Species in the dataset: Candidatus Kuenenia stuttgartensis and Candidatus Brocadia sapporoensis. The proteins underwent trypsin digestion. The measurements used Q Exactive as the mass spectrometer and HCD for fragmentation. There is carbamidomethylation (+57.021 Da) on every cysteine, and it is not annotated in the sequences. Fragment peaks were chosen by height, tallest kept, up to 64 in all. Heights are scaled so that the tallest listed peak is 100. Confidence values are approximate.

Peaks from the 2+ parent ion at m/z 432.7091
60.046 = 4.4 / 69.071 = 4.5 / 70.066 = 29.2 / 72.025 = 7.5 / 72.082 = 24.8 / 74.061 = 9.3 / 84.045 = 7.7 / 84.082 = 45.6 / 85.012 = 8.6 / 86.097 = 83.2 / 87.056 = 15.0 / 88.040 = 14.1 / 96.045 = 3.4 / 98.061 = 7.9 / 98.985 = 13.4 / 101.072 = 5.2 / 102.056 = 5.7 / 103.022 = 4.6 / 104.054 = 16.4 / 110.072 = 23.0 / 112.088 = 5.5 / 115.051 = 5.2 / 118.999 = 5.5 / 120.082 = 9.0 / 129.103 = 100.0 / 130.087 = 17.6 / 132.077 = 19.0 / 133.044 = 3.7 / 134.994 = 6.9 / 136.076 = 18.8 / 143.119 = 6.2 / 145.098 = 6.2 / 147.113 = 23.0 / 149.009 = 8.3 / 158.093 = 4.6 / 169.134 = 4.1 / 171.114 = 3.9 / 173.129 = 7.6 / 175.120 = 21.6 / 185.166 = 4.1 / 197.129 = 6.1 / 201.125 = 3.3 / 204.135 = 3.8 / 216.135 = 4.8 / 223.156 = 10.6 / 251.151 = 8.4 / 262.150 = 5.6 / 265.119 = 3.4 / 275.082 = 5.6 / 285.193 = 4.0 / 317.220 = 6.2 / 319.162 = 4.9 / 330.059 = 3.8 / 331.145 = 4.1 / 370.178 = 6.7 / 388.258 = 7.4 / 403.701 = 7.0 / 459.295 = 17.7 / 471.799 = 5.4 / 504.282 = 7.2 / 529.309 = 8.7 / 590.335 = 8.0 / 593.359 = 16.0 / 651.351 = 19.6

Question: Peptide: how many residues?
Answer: 8 amino acid residues.

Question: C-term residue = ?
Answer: K = lysine.

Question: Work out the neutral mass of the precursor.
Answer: Using (m/z − 1.00728) × 2, the mass is 863.404 Da.

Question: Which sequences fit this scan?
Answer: NCMAAGIK
Posterior probability: 99%

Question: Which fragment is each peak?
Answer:
129.10 → y1-H2O
86.10 → immonium L/I
84.08 → immonium K-NH3
147.11 → y1
459.30 → y5
130.09 → y1-NH3
104.05 → immonium M
87.06 → a1
590.34 → y6
388.26 → y4
317.22 → y3
275.08 → b2
331.15 → int MAAG
133.04 → immonium C(cam)

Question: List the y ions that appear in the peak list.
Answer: y1, y3, y4, y5 and y6.